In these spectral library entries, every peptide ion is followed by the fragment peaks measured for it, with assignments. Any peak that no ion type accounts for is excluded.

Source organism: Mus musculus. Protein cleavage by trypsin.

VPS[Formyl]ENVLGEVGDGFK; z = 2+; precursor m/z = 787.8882
[102.0550, 14] [Imm-E]  [120.0808, 35] [Imm-F]  [129.1021, 36] [y_1-H2O]  [130.0860, 11] [y_1-NH3]
[147.1128, 32] [y_1]  [169.1335, 23] [a_2]  [197.1280, 28] [b_2]  [201.1219, 20] [int(EV-CO)]
[211.1069, 9] [int(EV-H2O)]  [213.0861, 15] [int(PS[Formyl])]  [229.1177, 24] [int(EV)]  [244.0926, 9] [int(EN)]
[286.1397, 44] [int(GEV)]  [312.1550, 10] [b_3]  [342.1284, 11] [int(PS[Formyl]E)]  [351.2042, 32] [y_3]
[456.1714, 32] [int(PS[Formyl]EN)]  [523.2509, 36] [y_5]  [527.2420, 22] [a_5]  [538.2137, 18] [b_5-NH3]
[555.2377, 47] [b_5]  [622.3176, 32] [y_6]  [626.3165, 18] [a_6]  [654.3068, 16] [b_6]
[729.3438, 8] [y_14-H2O++]  [738.3534, 51] [y_14++]  [751.3572, 10] [y_7]  [790.3734, 10] [y_8-H2O]
[808.3830, 95] [y_8]  [921.4638, 100] [y_9]  [953.4520, 12] [b_9]  [1020.5363, 22] [y_10]
[1134.5703, 17] [y_11]  [1378.6595, 24] [y_13]  [1475.6913, 14] [y_14]
Est. probability: 90%